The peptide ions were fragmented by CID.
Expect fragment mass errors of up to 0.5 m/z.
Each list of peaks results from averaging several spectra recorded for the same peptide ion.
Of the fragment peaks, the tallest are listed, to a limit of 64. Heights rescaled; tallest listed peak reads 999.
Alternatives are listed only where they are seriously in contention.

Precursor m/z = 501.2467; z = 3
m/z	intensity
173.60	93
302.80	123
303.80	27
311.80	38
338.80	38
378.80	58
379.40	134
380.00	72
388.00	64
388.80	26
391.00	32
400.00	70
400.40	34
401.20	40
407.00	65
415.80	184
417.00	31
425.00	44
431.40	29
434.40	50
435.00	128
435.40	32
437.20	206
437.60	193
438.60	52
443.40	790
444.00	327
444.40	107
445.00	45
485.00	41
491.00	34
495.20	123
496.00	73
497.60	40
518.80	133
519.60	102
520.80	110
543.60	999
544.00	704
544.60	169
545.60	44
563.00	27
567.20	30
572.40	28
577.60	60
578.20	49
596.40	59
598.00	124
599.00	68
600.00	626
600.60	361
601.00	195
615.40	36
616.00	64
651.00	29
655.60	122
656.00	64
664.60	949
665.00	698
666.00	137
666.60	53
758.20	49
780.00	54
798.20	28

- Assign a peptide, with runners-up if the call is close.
  [+42.0106]-MEISIQHPWYR [0.85]

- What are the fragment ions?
  b(1) = 173.60, b(2) = 302.80, y(5) 2+ = 379.40, a(3) = 388.00, b(3) = 415.80, y(6) 2+ = 444.00, parent-H2O 3+ = 495.20, y(8) 2+ = 543.60, b(5)-H2O = 598.00, y(9) 2+ = 600.00, b(5) = 616.00, y(10) 2+ = 665.00, y(5) = 758.20